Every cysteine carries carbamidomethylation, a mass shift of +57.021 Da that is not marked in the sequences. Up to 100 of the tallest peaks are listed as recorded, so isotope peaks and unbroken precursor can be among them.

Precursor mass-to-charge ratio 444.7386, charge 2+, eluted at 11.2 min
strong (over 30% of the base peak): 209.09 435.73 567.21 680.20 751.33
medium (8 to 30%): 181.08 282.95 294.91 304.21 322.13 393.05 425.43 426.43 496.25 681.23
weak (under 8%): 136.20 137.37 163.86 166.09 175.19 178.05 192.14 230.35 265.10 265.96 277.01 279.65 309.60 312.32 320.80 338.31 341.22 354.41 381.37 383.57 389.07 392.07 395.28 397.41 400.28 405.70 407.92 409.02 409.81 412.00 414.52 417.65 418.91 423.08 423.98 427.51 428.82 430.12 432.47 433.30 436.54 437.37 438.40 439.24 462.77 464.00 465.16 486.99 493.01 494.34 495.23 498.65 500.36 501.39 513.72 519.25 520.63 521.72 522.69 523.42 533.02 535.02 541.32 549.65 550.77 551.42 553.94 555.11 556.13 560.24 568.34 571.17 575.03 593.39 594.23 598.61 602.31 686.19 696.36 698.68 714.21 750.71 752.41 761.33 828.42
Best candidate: HALAASYR
Certainty: 99%
Modified residues: none | Formula: C39H61N13O11 | Theoretical neutral mass: 887.4613 Da | Intensity explained: 66% | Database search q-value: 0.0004 | Source protein: L-lactate dehydrogenase (C8U37_101210, A0A2T5IRB7) | Species: Trichococcus patagoniensis | Order not shown by the fragments: none
Peak assignments:
  425.43 y_3+
  496.25 y_4+
  567.21 y_5+
  680.20 y_6+
  751.33 y_7+
  209.09 b_2+
  322.13 b_3+
  393.05 b_4+
  464.00 b_5+
  551.42 b_6+
  714.21 b_7+
  304.21 b_3-H2O+
  181.08 a_2+
  435.73 parent-H2O++
  136.20 imm Y
  465.16 b_5+ 13C
  568.34 y_5+ 13C
  681.23 y_6+ 13C
  752.41 y_7+ 13C

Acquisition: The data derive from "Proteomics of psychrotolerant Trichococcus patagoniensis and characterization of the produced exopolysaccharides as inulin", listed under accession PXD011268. This sample is of Trichococcus patagoniensis origin. The sample: strain: DSM 18806T; material: cells; treatment: growth at 30 °C; extract: French press lysate, in-gel tryptic digest; fraction: gel slice b. Protein digestion was performed with trypsin. Which instrument and fragmentation? LTQ Orbitrap and CID. Fragments were measured at unit resolution, so match them within 0.5 m/z.